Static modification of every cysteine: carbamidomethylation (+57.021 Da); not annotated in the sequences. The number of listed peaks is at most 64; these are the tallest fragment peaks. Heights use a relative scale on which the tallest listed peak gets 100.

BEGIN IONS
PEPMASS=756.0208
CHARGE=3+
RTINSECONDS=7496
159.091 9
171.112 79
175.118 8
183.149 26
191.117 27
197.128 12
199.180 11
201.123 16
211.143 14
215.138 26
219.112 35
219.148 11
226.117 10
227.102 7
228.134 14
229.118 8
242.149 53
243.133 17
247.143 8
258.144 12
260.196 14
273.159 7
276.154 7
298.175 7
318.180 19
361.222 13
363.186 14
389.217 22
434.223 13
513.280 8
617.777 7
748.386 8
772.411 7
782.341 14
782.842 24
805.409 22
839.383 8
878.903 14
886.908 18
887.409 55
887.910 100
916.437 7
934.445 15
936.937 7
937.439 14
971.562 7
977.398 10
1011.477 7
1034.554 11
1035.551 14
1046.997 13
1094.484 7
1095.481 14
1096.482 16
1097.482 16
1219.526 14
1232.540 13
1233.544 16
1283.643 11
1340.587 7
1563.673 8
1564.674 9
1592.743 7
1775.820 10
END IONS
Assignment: IEGDMKGPEFDIEGPEFDIK
Estimated confidence: 0.90
Chemical formula: C101H152N22O35S | Error: -4.6 ppm | Share of listed intensity explained: 12% | Cleavages seen: 7 of 19 | From protein: AHNAK nucleoprotein (AHNAK, A0A671VWS5) | Species: Sparus aurata | Precursor neutral mass: 2265.041 Da
What each peak is:
215.138	a2
243.133	b2
260.196	y2
748.386	y6
805.409	y7
916.437	y8-H2O
934.445	y8
1219.526	b11
1592.743	y14

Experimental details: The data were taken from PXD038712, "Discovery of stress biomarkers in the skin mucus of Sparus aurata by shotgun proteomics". The sample material stems from Sparus aurata. The sample: material: skin mucus; treatment: hypoxia. Digestion was done with trypsin. The instrument used was Q Exactive.